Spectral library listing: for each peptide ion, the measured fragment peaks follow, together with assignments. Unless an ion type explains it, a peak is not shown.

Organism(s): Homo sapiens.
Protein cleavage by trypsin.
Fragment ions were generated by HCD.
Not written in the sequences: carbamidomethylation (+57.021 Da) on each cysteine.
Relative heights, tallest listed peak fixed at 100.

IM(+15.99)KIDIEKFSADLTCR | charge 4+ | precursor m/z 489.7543
102.055 11 Imm-E
120.081 100 Imm-F
133.043 7 Imm-C(cam)
158.092 9 y1-NH3
175.119 51 y1
197.128 15 b2-CH4SO
261.126 16 b2
318.122 10 y2-NH3
335.149 40 y2
389.223 9 b3
436.197 86 y3
531.267 7 y4-H2O
549.280 34 y4
617.337 9 b5
664.308 20 y5
822.377 15 y7
969.441 13 y8
Conf.: 99%

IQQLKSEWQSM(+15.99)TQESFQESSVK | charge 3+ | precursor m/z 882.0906
101.071 34 Imm-Q
120.081 29 Imm-F
129.102 80 y1-H2O
130.086 22 y1-NH3
147.112 36 y1
159.091 49 Imm-W
212.102 15 internal TQ-H2O
214.154 12 a2
225.123 31 b2-NH3
230.114 20 internal TQ
235.074 17 internal SM(+15.99)
240.097 13 internal QE-H2O
242.149 100 b2
246.181 15 y2
257.124 12 internal QQ
258.107 18 internal QE
276.133 10 internal FQ
315.144 12 internal WQ
333.213 24 y3
353.182 12 b3-NH3
359.153 8 internal TQE
370.207 59 b3
420.246 42 y4
483.295 15 b4
492.206 12 internal QESF
549.287 34 y5
677.344 23 y6
824.412 28 y7
827.468 12 b7
911.445 59 y8
1013.532 12 b8
1040.488 52 y9
1124.564 11 b9-NH3
1151.520 20 y10-NH3
1168.536 18 y10
1269.594 20 y11
Conf.: 99%

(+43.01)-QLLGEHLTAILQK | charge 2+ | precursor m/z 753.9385
129.102 25 y1-H2O
130.086 16 y1-NH3
144.077 10 a1
147.113 30 y1
172.071 87 b1
185.128 12 internal AI
242.149 39 internal LQ
257.161 24 a2
258.144 35 y2-NH3
275.172 26 y2
285.156 100 b2
298.211 11 internal AIL
388.255 36 y3
398.239 14 b3
455.261 9 b4
462.289 14 y8++
501.338 12 y4
555.322 14 y10++
572.377 13 y5
611.860 25 y11++
668.404 28 y12++
673.424 30 y6
721.364 17 b6
745.422 31 precursor-NH3++
786.509 23 y7
834.446 16 b7
923.567 33 y8
935.500 12 b8
988.523 12 b9-H2O
1006.531 32 b9
1052.606 9 y9
1102.588 13 b10-NH3
1109.630 64 y10
1119.614 46 b10
1222.715 26 y11
1232.697 22 b11
Conf.: 99%

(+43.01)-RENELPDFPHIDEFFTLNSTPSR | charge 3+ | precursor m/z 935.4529
120.081 11 Imm-F
359.203 6 y3
460.252 6 y4
572.242 4 b4
631.286 5 b10-NH3++
639.796 39 b10++
661.326 17 y6
685.324 20 b5
696.339 15 b11++
745.340 6 b12-NH3++
753.852 23 b12++
774.412 12 y7
818.372 13 b13++
832.407 13 y14++
875.457 20 y8
880.380 12 b7-NH3
880.933 23 y15++
883.394 4 b14-NH3++
891.903 6 b14++
897.405 44 b7
929.443 5 precursor-H2O+++
929.772 100 precursor-NH3+++
954.466 32 y16++
1006.959 4 b16-H2O++
1016.473 4 a8
1022.525 25 y9
1027.445 6 b8-NH3
1044.471 19 b8
1060.509 24 y18++
1169.595 18 y10
1298.634 5 y11
1413.664 41 y12
1526.745 15 y13
Conf.: 99%

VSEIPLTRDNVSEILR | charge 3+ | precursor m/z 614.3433
102.055 24 Imm-E
158.092 8 y1-NH3
159.112 14 a2
169.097 24 b2-H2O
175.119 47 y1
187.108 16 b2
288.203 6 y2
298.139 41 b3-H2O
316.150 14 b3
401.286 8 y3
617.363 8 y5
698.384 13 y12-NH3++
706.895 100 y12++
763.440 16 y13++
827.958 14 y14++
830.477 7 y7
871.476 26 y15++
945.502 6 y8
Conf.: 99%

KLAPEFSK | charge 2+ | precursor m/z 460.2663
120.081 6 Imm-F
129.102 100 y1-H2O
130.087 9 y1-NH3
141.102 1 internal AP-CO
147.113 11 y1
169.097 3 internal AP
199.108 10 internal PE-CO
216.134 4 y2-H2O
224.176 8 b2-H2O
225.160 12 b2-NH3
227.102 25 internal PE
234.144 17 y2
235.110 2 internal FS
242.186 6 b2
277.117 2 internal EF
285.228 2 a3
295.212 6 b3-H2O
296.196 8 b3-NH3
298.139 8 internal APE
304.159 2 y5++
313.223 7 b3
374.170 18 internal PEF
381.213 36 y3
445.207 3 internal APEF
451.260 2 precursor-H2O++
451.753 36 precursor-NH3++
510.259 6 y4
522.286 2 b5-NH3
539.316 4 b5
589.295 6 y5-H2O
607.308 85 y5
660.339 8 y6-H2O
678.345 98 y6
686.390 3 b6
773.414 7 b7
791.429 57 y7
Conf.: 99%